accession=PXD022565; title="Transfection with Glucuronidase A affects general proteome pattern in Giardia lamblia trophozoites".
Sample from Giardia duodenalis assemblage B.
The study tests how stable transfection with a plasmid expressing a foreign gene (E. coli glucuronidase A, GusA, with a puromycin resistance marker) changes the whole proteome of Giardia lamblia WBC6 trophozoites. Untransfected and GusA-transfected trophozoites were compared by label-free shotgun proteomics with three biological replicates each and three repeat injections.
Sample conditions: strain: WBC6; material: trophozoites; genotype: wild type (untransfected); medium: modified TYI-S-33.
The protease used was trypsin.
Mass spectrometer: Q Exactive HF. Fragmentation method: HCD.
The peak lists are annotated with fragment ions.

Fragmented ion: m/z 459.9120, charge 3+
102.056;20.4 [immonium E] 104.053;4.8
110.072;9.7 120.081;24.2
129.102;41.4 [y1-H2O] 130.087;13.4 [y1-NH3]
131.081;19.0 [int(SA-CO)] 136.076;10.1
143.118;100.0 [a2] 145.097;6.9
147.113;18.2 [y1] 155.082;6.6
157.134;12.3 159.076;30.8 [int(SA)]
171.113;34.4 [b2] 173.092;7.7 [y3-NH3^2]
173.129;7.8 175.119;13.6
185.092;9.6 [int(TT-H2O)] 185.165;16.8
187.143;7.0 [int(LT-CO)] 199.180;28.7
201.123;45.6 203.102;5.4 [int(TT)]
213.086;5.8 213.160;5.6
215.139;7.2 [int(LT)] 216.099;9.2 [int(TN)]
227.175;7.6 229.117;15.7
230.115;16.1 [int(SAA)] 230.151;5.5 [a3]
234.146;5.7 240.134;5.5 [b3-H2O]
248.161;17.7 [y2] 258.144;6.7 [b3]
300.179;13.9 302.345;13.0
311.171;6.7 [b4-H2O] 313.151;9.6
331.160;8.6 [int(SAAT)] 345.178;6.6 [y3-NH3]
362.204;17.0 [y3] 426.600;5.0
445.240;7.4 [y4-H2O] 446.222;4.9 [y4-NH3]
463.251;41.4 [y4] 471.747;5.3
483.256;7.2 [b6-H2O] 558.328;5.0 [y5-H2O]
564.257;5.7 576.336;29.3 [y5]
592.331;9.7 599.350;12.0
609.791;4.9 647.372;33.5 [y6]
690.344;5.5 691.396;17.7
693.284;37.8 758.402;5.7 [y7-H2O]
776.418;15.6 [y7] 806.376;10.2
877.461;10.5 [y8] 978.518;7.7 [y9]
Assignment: AVSAATTEALTNTK - 0.65; alternatively TVGAATTEALTNTK - 0.25
Another sequence also explains some of the peaks.